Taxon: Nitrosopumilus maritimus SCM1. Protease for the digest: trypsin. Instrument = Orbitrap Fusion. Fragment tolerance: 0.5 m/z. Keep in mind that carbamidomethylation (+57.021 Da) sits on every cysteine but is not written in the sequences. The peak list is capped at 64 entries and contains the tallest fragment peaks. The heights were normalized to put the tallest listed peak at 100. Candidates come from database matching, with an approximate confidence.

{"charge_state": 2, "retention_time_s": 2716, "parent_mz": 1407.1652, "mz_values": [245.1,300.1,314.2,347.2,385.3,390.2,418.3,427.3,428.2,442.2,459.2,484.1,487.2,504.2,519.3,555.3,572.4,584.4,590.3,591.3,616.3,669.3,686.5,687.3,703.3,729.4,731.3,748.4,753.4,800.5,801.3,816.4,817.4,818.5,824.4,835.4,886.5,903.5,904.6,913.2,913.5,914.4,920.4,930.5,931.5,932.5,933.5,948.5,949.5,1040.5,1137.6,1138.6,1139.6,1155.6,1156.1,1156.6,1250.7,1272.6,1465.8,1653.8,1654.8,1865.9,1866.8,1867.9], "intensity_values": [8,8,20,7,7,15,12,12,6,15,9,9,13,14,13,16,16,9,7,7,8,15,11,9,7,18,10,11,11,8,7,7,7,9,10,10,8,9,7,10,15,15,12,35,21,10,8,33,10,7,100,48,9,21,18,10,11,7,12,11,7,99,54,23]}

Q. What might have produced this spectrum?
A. GFNANPFSIPDGMSQIPSEAYATAEAK, almost certain, 99%

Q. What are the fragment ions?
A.
347.2  y3+
390.2  b4+
418.3  y4+
487.2  b5-NH3+
504.2  b5+
519.3  y5+
572.4  y6-H2O+
584.4  b6-NH3+
590.3  y6+
731.3  b7-NH3+
748.4  b7+
753.4  y7+
817.4  b8-H2O+
818.5  b8-NH3+ or y16-H2O++
824.4  y8+
835.4  b8+
920.4  a9+
930.5  b9-H2O+
948.5  b9+
949.5  b9+ isotope
1040.5  y10+
1137.6  y11+
1138.6  y11+ isotope
1155.6  y22++
1250.7  y12+
1465.8  y14+
1653.8  y16+
1654.8  y16+ isotope
1865.9  y18+
1866.8  y18+ isotope

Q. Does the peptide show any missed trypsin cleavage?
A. No missed sites.

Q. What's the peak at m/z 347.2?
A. What appears at m/z 347.2 is y3+, namely the last 3 residues (EAK), charge 1+.